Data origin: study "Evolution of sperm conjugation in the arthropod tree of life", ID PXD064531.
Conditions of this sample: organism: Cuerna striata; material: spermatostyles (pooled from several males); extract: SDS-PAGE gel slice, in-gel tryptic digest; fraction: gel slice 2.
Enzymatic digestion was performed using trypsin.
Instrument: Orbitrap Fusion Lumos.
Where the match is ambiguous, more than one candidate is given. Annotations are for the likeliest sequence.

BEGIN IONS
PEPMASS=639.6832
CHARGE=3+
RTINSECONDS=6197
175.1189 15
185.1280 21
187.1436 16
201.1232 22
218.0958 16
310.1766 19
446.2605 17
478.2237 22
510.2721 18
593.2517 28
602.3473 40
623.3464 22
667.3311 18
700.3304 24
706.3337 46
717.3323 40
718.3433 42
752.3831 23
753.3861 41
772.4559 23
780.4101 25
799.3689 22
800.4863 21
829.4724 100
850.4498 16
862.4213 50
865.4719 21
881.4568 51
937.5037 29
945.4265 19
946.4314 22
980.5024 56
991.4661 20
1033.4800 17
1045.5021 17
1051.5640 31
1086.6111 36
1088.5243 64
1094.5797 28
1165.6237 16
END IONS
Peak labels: y4 (446.2605) | y6 (602.3473) | y8 (772.4559) | y9 (829.4724) | y12 (1086.6111) | b7 (718.3433) | y2-NH3 (201.1232) | b7-H2O (700.3304)
Candidate: MATSDVLISGLGGLGVEVAK
Match confidence: 90%
Theoretical neutral mass: 1916.0289 Da; Precursor mass error: -0.6 ppm; Share of listed intensity explained: 26%; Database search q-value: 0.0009; From protein: E1 ubiquitin-activating enzyme (g.42566, A0A1B6EJ56); Measured neutral mass: 1916.028 Da